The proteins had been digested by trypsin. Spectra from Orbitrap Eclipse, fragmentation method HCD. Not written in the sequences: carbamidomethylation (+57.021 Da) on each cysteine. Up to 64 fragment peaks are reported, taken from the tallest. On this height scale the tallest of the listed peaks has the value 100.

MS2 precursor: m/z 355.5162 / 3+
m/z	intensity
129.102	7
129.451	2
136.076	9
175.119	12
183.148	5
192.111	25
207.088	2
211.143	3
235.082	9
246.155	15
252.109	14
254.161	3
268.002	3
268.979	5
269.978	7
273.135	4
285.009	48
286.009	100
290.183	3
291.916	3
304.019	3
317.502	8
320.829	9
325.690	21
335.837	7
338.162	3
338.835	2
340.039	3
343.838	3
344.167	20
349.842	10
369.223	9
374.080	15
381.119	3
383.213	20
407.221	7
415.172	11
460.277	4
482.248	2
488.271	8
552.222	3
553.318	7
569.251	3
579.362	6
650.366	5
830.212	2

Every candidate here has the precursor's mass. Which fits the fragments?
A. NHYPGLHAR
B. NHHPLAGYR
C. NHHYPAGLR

A
Count of matched b and y ions: 11 for A, 3 for B and 4 for C.

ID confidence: 99%
What each peak is:
* 175.119 = y1
* 246.155 = y2
* 383.213 = y3
* 192.111 = y3^2+
* 553.318 = y5
* 650.366 = y6
* 325.690 = y6^2+
* 407.221 = y7^2+
* 317.502 = y8^3+
* 252.109 = b2
* 415.172 = b3
* 569.251 = b5
* 235.082 = b2-NH3
* 552.222 = b5-NH3
* 349.842 = precursor-NH3^3+
* 136.076 = Imm-Y